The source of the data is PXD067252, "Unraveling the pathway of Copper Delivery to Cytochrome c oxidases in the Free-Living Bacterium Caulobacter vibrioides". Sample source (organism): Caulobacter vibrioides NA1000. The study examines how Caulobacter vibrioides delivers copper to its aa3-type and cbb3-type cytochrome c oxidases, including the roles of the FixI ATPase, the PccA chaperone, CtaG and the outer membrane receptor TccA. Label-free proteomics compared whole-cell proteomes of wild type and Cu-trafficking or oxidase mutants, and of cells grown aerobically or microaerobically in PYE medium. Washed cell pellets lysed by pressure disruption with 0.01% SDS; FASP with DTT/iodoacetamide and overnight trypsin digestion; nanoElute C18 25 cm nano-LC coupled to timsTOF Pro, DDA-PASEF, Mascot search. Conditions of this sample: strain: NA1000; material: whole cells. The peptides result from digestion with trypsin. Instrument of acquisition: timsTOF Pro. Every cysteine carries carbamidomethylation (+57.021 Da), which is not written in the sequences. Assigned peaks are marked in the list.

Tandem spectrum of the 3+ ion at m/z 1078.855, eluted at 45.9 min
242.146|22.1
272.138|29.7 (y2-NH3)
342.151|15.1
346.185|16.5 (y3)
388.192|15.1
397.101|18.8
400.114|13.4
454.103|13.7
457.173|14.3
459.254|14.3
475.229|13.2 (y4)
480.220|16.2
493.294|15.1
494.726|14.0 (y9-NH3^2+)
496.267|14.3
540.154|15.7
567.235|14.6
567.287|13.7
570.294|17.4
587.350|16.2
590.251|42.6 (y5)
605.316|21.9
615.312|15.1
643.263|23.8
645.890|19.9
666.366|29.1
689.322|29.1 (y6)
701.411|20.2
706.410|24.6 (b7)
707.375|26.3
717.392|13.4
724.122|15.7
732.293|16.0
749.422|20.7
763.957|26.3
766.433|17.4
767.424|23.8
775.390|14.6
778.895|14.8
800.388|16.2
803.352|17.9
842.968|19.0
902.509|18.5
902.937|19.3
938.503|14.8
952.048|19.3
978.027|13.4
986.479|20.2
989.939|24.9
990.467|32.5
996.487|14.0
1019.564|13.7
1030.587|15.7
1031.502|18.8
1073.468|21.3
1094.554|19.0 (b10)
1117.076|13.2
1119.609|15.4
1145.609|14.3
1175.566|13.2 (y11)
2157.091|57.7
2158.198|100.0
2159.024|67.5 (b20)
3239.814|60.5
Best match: DGPLPLLMWAYPAEFTDAAVASQTVDEGNR (prob. 90%)
PTMs: none | Formula: C144H216N36O47S | Calculated mass: 3233.5339 Da | Backbone bonds with an ion: 8 of 29 | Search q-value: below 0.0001 | Protein: Aminoacyl peptidase (CCNA_02753, A0A0H3C9W9)